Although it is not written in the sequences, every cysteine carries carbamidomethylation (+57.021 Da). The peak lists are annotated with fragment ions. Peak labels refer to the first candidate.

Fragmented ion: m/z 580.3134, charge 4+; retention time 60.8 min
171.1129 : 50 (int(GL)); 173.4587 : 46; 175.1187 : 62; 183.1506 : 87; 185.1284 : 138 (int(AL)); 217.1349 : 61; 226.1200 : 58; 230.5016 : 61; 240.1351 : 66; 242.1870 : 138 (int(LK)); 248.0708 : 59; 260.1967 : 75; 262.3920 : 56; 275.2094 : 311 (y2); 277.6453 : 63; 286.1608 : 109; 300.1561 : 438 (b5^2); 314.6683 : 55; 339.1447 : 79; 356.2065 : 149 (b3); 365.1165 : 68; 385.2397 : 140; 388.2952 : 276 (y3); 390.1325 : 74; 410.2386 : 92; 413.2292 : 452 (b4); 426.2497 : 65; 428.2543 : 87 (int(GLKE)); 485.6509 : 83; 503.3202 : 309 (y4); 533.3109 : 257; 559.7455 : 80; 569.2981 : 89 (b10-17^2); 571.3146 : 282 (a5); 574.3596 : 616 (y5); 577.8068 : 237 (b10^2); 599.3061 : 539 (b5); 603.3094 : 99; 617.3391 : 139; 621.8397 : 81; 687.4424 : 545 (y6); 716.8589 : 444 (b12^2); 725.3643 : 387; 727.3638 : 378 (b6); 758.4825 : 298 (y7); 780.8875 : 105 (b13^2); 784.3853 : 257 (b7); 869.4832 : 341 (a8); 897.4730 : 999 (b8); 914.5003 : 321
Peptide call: RAQGWQGLKEYDQALADLKK
Confidence in the match: very strong
Organism: Homo sapiens

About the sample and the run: The material is from Homo sapiens. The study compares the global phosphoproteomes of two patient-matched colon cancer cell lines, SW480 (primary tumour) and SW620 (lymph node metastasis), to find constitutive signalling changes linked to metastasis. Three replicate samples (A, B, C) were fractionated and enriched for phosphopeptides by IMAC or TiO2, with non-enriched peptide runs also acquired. The protease here was trypsin. Fragmented by HCD.